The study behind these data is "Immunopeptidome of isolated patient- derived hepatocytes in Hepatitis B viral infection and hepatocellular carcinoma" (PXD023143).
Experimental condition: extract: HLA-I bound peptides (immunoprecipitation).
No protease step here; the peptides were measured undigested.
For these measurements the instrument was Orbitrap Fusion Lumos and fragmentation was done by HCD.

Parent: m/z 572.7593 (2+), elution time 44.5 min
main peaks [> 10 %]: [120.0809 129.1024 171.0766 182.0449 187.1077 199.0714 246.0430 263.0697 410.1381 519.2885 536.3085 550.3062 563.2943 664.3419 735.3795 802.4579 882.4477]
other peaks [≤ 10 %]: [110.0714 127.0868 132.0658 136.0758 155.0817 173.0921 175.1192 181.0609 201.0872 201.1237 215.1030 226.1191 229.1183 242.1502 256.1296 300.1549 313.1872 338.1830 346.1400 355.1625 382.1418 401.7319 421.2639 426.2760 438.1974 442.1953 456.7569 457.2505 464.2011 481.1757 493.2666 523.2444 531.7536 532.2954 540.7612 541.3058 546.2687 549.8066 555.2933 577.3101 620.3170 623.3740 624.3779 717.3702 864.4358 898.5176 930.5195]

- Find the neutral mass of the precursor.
  Mass (neutral) 1143.504 Da, computed as (m/z − 1.00728) × 2.

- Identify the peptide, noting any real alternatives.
  DM[+15.9949]FATPQYR - very strong, 99%

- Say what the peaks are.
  [(120.0809, "F immonium"), (136.0758, "Y immonium"), (155.0817, "internal-AT-H2O"), (173.0921, "internal-AT"), (175.1192, "y1"), (199.0714, "b2-CH4SO"), (226.1191, "internal-PQ"), (263.0697, "b2"), (338.1830, "y2"), (346.1400, "b3-CH4SO"), (382.1418, "a3"), (410.1381, "b3"), (481.1757, "b4"), (540.7612, "parent-CH4SO²⁺"), (546.2687, "y4-NH3"), (563.2943, "y4"), (664.3419, "y5"), (717.3702, "y6-H2O"), (735.3795, "y6"), (864.4358, "y7-H2O"), (882.4477, "y7")]

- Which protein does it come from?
  Adiponectin receptor protein 2 (ADIPOR2, Q86V24), residues 267 to 275.

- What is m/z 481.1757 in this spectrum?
  The annotation at m/z 481.1757 is b4, which stands for the first 4 residues (DMFA), charge 1+.

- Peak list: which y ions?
  y1, y2, y4, y5, y6 and y7.